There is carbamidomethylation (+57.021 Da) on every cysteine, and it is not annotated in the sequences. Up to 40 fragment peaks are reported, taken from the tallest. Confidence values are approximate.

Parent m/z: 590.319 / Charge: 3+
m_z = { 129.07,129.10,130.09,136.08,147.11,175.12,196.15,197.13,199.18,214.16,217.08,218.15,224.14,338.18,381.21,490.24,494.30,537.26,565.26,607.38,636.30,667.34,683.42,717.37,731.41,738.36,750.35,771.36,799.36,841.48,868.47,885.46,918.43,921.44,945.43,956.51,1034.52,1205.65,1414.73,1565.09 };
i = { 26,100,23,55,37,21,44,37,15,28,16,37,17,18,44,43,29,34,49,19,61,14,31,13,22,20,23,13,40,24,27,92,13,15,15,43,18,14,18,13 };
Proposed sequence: QILTNDKDSFLLYAK (99%)
Modified residues: none; Molecular formula: C81H129N19O25; Share of listed intensity explained: 40%; Backbone bonds with an ion: 8 of 14; From protein: DUF1926 domain-containing protein (FUT82_15495, A0A0B7GZ55); Residues: 292-306; Neutral mass: 1767.935 Da; Residues the ladder does not order: Q1-L3, T4-K7, S9-F10
Peaks accounted for: 129.10 = y1-H2O | 130.09 = y1-NH3 | 136.08 = imm(Y) | 147.11 = y1 | 214.16 = a2 | 218.15 = y2 | 224.14 = b2-H2O | 381.21 = y3 | 494.30 = y4 | 607.38 = y5 | 667.34 = b6-H2O | 841.48 = y7 | 956.51 = y8 | 1414.73 = y12

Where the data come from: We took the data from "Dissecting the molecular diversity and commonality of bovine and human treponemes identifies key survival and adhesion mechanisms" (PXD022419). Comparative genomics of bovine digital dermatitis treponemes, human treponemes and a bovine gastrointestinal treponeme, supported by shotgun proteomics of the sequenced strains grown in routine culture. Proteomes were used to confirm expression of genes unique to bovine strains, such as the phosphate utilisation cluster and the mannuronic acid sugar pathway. Recorded for this sample: organism: Treponema phagedenis; material: cell pellet. The digest was prepared with trypsin. MS instrument: Q Exactive.